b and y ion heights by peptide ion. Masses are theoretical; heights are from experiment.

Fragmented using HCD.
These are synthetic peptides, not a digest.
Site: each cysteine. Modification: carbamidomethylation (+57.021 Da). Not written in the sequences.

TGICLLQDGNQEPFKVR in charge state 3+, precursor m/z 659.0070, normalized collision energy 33
159.076 18 b_2
175.119 27 y_1
272.160 19 b_3
274.187 23 y_2
323.705 8 y_5++
402.282 13 y_3
432.191 18 b_4
452.256 1 y_7++
509.277 2 y_8++
537.788 22 y_9++
545.275 10 b_5
549.351 7 y_4
595.302 20 y_10++
646.404 100 y_5
658.359 5 b_6
659.331 37 y_11++
715.873 51 y_12++
775.446 24 y_6
786.418 1 b_7
852.430 32 y_14++
901.445 2 b_8
903.505 14 y_7
908.972 2 y_15++
937.483 2 y_16++
1017.548 6 y_8
1072.509 14 b_10
1074.569 27 y_9
1189.596 31 y_10
1317.655 14 y_11
1430.739 7 y_12
1543.823 1 y_13

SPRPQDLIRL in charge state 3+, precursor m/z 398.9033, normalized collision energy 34
132.102 16 y_1
171.100 4 b_3++
288.203 44 y_2
341.193 15 b_3
401.287 93 y_3
427.758 9 y_7++
505.809 40 y_8++
514.371 59 y_4
554.335 100 y_9++
566.305 6 b_5
629.398 42 y_5
681.331 35 b_6
757.457 10 y_6
854.509 27 y_7

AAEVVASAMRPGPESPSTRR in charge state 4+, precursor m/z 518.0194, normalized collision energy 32
143.081 37 b_2
175.119 13 y_1
272.124 30 b_3
308.680 4 y_5++
352.196 27 y_6++
371.193 11 b_4
413.890 1 y_11+++
457.570 3 y_12+++
465.244 1 y_8++
470.261 1 b_5
481.249 6 y_13+++
510.260 26 y_14+++
519.300 1 y_4
533.939 79 y_15+++
542.281 10 y_10++
542.284 10 b_11++
566.962 100 y_16+++
599.984 32 y_17+++
616.353 3 y_5
620.331 2 y_11++
642.999 25 y_18+++
666.678 6 y_19+++
685.852 5 y_12++
703.385 2 y_6
721.370 7 y_13++
764.886 21 y_14++
800.405 31 y_15++
849.939 12 y_16++
899.473 1 y_17++
1083.554 1 y_10
1083.562 1 b_11

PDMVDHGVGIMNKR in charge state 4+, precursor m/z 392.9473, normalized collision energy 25
175.119 23 y_1
209.132 5 y_3++
213.087 30 b_2
274.652 24 y_4++
303.214 24 y_2
331.194 6 y_5++
337.855 30 y_9+++
344.127 15 b_3
348.145 22 b_6++
359.705 28 y_6++
376.198 9 y_10+++
376.655 18 b_7++
409.221 23 y_11+++
417.257 100 y_3
426.189 10 b_8++
437.750 54 y_8++
443.196 8 b_4
452.901 57 y_12+++
454.700 66 b_9++
465.557 2 b_13+++
491.243 98 y_13+++
506.279 51 y_9++
511.242 15 b_10++
548.297 73 y_4
558.223 27 b_5
563.793 47 y_10++
613.327 92 y_11++
661.381 7 y_5
718.403 35 y_6
752.303 2 b_7
817.471 2 y_7
874.493 11 y_8
908.393 28 b_9
1021.477 4 b_10

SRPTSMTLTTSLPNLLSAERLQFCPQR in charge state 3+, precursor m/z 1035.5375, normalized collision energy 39
175.119 100 y_1
244.140 46 b_2
400.230 24 y_3
488.250 19 b_9++
552.790 15 y_8++
560.261 17 y_4
660.313 19 b_6
761.361 24 b_7
809.430 12 y_13++
835.388 16 y_6
874.445 18 b_8
914.978 29 y_15++
948.472 18 y_7
1065.560 20 y_18++
1116.084 20 y_19++
1163.573 27 b_11
1276.657 27 b_12
1431.236 17 y_25++
1487.752 18 b_14

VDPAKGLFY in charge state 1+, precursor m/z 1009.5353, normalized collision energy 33
215.103 4 b_2
312.155 19 b_3
383.193 29 b_4
511.287 6 b_5
568.309 54 b_6
627.350 74 y_5
681.393 49 b_7
698.387 5 y_6
795.440 100 y_7
828.461 27 b_8

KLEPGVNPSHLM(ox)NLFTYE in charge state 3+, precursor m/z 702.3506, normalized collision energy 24
148.060 51 y_1
242.186 1 b_2
311.124 65 y_2
371.229 5 b_3
412.171 11 y_3
559.240 5 y_4
624.372 2 b_6
660.342 3 b_12++
717.364 16 b_13++
738.414 2 b_7
773.906 38 b_14++
847.440 61 b_15++
897.964 100 b_16++
979.496 36 b_17++

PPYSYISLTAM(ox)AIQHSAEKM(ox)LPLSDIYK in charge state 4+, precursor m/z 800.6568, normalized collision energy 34
147.113 25 y_1
310.176 24 y_2
358.176 9 b_3
418.232 19 y_7++
423.260 12 y_3
445.208 6 b_4
538.287 25 y_4
608.271 14 b_5
625.319 15 y_5
721.356 32 b_6
751.362 9 b_20+++
760.385 9 y_20+++
808.388 23 b_7
824.424 11 y_14++
835.456 100 y_7
845.419 6 b_15++
888.453 11 y_15++
921.472 32 b_8
948.540 17 y_8
964.150 11 b_26+++
980.514 17 y_17++
988.975 9 b_18++
1022.519 25 b_9
1053.022 12 b_19++
1054.032 11 y_18++
1089.550 9 y_19++
1093.556 13 b_10
1095.575 14 y_9
1126.540 9 b_20++

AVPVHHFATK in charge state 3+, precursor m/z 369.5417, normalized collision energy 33
147.113 74 y_1
171.113 52 b_2
248.160 35 y_2
302.166 15 y_5++
319.198 20 y_3
370.696 100 y_6++
420.230 19 y_7++
466.266 40 y_4
468.756 29 y_8++
603.325 53 y_5
740.384 53 y_6
839.452 15 y_7

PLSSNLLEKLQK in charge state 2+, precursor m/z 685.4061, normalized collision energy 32
147.113 19 y_1
211.144 75 b_2
275.171 19 y_2
298.176 34 b_3
385.208 7 b_4
388.255 23 y_3
493.306 2 y_8++
499.251 10 b_5
516.350 35 y_4
536.822 5 y_9++
548.324 4 b_10++
580.338 37 y_10++
612.335 30 b_6
612.353 30 b_11++
636.880 23 y_11++
645.393 32 y_5
725.419 10 b_7
758.477 43 y_6
854.462 11 b_8
871.561 19 y_7
982.557 9 b_9
985.604 19 y_8
1072.636 28 y_9
1095.641 12 b_10
1159.668 100 y_10
1223.699 7 b_11
1272.752 17 y_11